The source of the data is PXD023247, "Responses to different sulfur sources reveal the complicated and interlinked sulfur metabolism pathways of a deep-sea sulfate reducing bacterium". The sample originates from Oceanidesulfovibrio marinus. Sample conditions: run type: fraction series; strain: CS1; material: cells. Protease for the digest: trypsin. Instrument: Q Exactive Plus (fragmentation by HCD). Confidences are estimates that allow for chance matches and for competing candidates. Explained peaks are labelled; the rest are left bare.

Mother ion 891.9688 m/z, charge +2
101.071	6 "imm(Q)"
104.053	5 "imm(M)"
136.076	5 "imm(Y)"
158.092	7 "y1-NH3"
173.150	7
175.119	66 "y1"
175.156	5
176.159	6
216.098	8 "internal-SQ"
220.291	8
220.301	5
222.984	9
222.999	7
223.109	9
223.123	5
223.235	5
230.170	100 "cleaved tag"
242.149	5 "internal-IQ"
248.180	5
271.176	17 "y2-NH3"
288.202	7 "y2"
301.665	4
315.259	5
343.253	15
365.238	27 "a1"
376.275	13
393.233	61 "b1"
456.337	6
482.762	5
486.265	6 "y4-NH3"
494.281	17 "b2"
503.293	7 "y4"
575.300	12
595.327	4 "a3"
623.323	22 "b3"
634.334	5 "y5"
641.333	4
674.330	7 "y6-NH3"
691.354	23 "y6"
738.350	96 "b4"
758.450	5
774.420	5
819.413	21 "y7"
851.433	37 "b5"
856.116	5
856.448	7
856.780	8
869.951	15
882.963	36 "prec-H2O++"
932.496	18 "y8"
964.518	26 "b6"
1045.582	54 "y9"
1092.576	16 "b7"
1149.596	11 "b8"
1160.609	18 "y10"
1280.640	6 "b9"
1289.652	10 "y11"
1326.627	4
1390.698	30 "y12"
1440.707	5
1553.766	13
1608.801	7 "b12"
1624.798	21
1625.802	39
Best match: [+229.1629]-YTEDIIQGMSQIR
Confidence: secure
Chemical formula: C74[13C]4H128N19[15N]O25S
Monoisotopic mass: 1781.9185 Da
Precursor mass error: +2.6 ppm
Share of listed intensity explained: 75%
Backbone bonds with an ion: 11 of 12
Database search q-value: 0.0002
Measured neutral mass: 1781.923 Da
Residues the ladder does not order: S10-Q11